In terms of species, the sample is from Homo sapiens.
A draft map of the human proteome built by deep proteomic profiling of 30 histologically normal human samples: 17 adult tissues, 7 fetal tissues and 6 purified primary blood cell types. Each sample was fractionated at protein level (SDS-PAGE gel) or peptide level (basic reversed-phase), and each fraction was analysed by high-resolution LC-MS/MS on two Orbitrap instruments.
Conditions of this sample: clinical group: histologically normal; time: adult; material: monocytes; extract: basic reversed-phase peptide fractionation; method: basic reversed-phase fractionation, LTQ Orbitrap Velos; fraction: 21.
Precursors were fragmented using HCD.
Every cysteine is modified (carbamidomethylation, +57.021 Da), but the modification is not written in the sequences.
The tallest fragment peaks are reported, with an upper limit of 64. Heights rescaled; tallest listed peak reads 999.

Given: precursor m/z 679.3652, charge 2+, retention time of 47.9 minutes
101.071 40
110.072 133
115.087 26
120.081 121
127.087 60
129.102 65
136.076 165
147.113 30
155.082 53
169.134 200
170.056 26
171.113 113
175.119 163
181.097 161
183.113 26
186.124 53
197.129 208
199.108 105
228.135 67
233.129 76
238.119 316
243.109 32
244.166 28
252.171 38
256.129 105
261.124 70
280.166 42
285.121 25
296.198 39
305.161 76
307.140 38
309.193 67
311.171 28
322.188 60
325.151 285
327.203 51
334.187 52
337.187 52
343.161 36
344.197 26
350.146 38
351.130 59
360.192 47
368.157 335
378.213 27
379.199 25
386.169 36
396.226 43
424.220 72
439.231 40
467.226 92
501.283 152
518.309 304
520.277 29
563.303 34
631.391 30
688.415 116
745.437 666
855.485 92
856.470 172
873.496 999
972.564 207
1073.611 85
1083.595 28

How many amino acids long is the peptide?
Its length is 13 residues.

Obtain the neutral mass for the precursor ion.
Subtract 1.00728 from the m/z and multiply the result by 2: 1356.716 Da.

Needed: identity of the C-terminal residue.
That is arginine (R).

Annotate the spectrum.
{"175.119": "y1 +R", "322.188": "y2 +F", "518.309": "y4 +PV", "631.391": "y5 +L", "688.415": "y6 +G", "745.437": "y7 +G", "873.496": "y8 +Q", "972.564": "y9 +V", "1073.611": "y10 +T", "285.121": "b3 +[Carbamyl]-SGP", "386.169": "b4 +T", "305.161": "y2-NH3", "501.283": "y4-NH3", "856.470": "y8-NH3", "170.056": "b2-H2O", "368.157": "b4-H2O", "467.226": "b5-H2O", "127.087": "internal GP-CO", "155.082": "internal GP", "169.134": "internal PV-CO", "171.113": "internal GL", "181.097": "internal PT-H2O", "197.129": "internal PV", "199.108": "internal PT", "228.135": "internal VQ", "238.119": "internal GPT-H2O", "243.109": "internal QGG", "256.129": "internal GPT", "344.197": "internal PVF", "101.071": "imm(Q)", "120.081": "imm(F)"}

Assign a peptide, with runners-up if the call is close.
[Carbamyl]-SGPTVQGGLPVFR
Probability correct: 99%

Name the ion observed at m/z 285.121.
At m/z 285.121 the ion is b3, which denotes the first 3 residues (SGP), charge 1+.